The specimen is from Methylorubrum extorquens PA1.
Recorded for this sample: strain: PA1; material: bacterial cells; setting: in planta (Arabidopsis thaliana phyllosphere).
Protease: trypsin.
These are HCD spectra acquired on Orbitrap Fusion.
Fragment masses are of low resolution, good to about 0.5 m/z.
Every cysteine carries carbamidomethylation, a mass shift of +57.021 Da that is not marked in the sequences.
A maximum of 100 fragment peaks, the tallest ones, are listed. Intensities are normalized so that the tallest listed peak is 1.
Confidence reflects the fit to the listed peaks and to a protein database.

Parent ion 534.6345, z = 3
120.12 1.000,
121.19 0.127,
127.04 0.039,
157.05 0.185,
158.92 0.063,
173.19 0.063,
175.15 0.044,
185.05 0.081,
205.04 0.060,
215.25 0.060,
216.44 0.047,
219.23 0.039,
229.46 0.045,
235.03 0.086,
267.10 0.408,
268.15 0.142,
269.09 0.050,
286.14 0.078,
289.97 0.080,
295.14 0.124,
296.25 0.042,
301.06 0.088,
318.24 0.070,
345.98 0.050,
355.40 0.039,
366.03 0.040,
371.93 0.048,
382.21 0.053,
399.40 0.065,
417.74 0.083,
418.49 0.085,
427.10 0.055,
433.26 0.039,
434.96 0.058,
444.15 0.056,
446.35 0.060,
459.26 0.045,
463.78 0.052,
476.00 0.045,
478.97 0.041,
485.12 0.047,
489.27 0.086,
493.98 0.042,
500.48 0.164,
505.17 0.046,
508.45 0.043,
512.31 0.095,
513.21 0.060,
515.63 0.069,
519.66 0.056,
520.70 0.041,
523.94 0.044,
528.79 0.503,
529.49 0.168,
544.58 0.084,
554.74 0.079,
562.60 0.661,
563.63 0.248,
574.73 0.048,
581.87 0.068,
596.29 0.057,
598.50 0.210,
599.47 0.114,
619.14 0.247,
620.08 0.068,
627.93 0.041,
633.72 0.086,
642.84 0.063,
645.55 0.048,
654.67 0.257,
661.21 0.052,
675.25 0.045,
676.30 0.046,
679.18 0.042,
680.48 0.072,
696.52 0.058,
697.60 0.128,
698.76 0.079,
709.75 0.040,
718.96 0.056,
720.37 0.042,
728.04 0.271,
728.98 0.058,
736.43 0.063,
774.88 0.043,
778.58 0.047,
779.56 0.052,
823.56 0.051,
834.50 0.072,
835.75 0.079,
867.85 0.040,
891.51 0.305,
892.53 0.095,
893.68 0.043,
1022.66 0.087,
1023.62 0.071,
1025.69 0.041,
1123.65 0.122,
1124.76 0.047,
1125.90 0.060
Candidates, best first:
- FFALTMGHVLIAGPK	99%
Modifications: none; Chemical formula: C77H120N18O17S; Backbone bonds with an ion: 10 of 14; Source protein: Diacylglycerol kinase (dmrA, A0A1S1P1D0); Location: 39-53; Organism: Methylorubrum extorquens; Order not shown by the fragments: L10-A12, G13-K15
Labelled peaks: 301.06 = y3 +GPK, 598.50 = y6 +LIA, 697.60 = y7 +V, 834.50 = y8 +H, 417.74 = y8^2, 891.51 = y9 +G, 446.35 = y9^2, 1022.66 = y10 +M, 1123.65 = y11 +T, 562.60 = y11^2, 619.14 = y12^2 +L, 654.67 = y13^2 +A, 728.04 = y14^2 +F, 295.14 = b2 +FF, 267.10 = a2, 528.79 = precursor-H2O^3, 120.12 = immonium F, 892.53 = y9 M+1, 1023.62 = y10 M+1, 1124.76 = y11 M+1